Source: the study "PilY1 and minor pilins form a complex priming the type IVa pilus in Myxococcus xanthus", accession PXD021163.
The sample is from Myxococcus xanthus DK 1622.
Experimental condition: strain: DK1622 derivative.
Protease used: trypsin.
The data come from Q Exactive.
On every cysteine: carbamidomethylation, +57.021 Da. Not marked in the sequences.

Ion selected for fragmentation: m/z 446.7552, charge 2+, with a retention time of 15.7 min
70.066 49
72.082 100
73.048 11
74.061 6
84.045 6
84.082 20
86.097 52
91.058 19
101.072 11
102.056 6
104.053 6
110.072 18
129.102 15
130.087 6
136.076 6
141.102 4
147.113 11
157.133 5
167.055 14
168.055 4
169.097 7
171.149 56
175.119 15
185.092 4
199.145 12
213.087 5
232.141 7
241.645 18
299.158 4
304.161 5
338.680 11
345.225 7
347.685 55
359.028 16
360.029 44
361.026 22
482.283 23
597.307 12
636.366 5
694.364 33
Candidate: VVPDHLGR
Estimated confidence: 99%
Alternatives: none close
Modified residues: none | Molecular formula: C39H65N13O11 | Calculated mass: 891.4926 Da | Explained intensity: 66% | Bond coverage: 6 of 7 | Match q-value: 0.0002 | Taxon: Myxococcus xanthus | Precursor neutral mass: 891.496 Da | Order not fixed by the main ion series: none
Fragment matches: 70.066 (immonium P), 72.082 (immonium V), 86.097 (immonium L/I), 110.072 (immonium H), 171.149 (a2), 175.119 (y1), 185.092 (internal PD-CO), 199.145 (b2), 213.087 (internal PD), 232.141 (y2), 241.645 (y4(2+)), 299.158 (y5(2+)), 338.680 (y6-H2O(2+)), 345.225 (y3), 347.685 (y6(2+)), 482.283 (y4), 597.307 (y5), 694.364 (y6)